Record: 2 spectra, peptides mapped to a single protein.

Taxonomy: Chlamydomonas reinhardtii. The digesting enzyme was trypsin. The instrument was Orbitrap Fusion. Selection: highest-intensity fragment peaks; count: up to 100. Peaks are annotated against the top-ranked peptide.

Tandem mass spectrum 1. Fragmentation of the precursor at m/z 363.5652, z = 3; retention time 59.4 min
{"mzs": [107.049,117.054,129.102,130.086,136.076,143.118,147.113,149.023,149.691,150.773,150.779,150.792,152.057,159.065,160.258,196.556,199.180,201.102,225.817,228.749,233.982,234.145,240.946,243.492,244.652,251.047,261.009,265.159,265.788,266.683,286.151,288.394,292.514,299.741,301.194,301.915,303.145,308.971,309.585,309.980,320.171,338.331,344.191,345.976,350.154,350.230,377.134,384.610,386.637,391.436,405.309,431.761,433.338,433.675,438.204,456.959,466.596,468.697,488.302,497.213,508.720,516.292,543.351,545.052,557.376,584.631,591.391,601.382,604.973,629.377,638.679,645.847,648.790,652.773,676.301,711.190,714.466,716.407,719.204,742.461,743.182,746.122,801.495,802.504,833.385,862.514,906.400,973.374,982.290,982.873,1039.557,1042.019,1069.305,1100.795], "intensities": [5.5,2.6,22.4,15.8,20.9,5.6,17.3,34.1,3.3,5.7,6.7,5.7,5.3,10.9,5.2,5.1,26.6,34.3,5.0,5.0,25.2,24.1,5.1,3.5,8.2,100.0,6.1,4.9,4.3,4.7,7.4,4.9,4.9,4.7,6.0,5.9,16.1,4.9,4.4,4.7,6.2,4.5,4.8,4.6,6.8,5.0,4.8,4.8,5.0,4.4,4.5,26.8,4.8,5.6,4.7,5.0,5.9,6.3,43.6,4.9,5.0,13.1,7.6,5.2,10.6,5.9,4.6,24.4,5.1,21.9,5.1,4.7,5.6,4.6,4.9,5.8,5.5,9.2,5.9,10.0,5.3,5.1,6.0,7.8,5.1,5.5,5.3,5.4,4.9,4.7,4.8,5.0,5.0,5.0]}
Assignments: y(1)+ +K (147.113) | y(2)+ +S (234.145) | y(5)+ +PVL (543.351) | y(6)++ +R (350.230) | y(7)+ +Y (862.514) | y(7)++ (431.761) | y(8)++ +L (488.302) | b(6)+ (742.461) | y(1)-H2O+ (129.102) | y(1)-NH3+ (130.086) | b(4)-NH3++ (265.159) | a(2)+ (199.180) | a(6)+ (714.466) | YRPV internal (516.292) | imm Y (136.076)
Call: LLYRPVLSK - 0.99

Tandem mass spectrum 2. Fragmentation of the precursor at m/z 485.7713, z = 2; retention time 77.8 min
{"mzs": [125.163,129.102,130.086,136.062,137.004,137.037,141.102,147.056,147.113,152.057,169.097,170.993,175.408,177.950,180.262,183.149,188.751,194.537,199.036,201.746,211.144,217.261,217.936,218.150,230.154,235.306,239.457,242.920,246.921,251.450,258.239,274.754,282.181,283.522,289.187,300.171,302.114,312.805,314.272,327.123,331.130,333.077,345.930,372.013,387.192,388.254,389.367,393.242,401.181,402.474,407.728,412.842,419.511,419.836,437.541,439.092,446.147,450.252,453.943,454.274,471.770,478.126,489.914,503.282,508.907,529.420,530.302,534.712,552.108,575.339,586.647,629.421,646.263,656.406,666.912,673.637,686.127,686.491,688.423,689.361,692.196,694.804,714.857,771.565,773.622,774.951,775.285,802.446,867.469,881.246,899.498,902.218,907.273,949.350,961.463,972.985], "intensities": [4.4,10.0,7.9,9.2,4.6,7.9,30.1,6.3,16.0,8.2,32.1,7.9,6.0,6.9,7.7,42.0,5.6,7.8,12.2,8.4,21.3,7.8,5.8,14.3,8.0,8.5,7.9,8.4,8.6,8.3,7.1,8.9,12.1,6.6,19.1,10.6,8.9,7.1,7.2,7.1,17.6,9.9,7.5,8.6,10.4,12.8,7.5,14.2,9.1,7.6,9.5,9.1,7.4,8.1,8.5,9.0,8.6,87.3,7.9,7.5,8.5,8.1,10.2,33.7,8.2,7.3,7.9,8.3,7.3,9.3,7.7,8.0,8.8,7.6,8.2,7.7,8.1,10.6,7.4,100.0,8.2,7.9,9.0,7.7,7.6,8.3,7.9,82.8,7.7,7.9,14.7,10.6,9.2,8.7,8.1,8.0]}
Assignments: y(1)+ +K (147.113) | y(2)+ +A (218.150) | y(3)+ +A (289.187) | y(4)+ +V (388.254) | y(5)+ +D (503.282) | y(6)+ +W (689.361) | y(7)+ +L (802.446) | y(8)+ +P (899.498) | y(8)++ (450.252) | b(2)+ +AP (169.097) | b(3)+ +L (282.181) | y(1)-H2O+ (129.102) | y(1)-NH3+ (130.086) | a(2)+ (141.102) | WDV internal (401.181)
Call: APLWDVAAK - 0.99

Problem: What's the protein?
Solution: Uncharacterized protein (CHLRE_03g146487v5, A8J2W2).

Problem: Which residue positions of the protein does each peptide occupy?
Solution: LLYRPVLSK (403-411), APLWDVAAK (956-964).

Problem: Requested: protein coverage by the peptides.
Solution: Coverage by residue: 18 of 1075 (2%).